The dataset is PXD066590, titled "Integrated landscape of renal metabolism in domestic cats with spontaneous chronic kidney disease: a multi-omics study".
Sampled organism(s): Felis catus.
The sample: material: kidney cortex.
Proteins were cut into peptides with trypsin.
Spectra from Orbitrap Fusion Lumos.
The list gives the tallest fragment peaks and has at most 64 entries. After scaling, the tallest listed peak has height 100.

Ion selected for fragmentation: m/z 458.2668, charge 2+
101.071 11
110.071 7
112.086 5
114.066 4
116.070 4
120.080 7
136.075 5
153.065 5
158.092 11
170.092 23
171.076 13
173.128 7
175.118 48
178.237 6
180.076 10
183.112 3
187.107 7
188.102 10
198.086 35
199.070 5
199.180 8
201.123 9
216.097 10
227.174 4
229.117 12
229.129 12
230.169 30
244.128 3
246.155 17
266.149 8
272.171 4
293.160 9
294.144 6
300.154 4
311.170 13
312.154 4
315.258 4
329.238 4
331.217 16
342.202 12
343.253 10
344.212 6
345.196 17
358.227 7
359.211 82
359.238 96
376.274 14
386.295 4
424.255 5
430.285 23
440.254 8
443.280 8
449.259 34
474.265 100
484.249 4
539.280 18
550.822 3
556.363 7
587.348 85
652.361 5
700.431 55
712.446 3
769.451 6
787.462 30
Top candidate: QSLLDLAR (prob. 0.95)
Molecular formula: C39H70N12O13
Calculated mass: 914.5185 Da
Error: +0.6 ppm
Bonds covered: 7 of 7
Residues the ladder does not order: none
Fragment assignments: 175.118 = y1, 246.155 = y2, 359.238 = y3, 474.265 = y4, 587.348 = y5, 700.431 = y6, 787.462 = y7, 216.097 = b2, 158.092 = y1-NH3, 229.129 = y2-NH3, 769.451 = y7-H2O, 198.086 = b2-H2O, 199.070 = b2-NH3, 311.170 = b3-H2O, 312.154 = b3-NH3, 424.255 = b4-H2O, 539.280 = b5-H2O, 652.361 = b6-H2O, 101.071 = a1, 188.102 = a2, 449.259 = p-H2O^2, 173.128 = internal SL-CO, 183.112 = internal SL-H2O, 199.180 = internal LL-CO, 201.123 = internal SL, 227.174 = internal LL, 229.117 = internal LD, 300.154 = internal DLA, 342.202 = internal LLD, 112.086 = imm R-NH3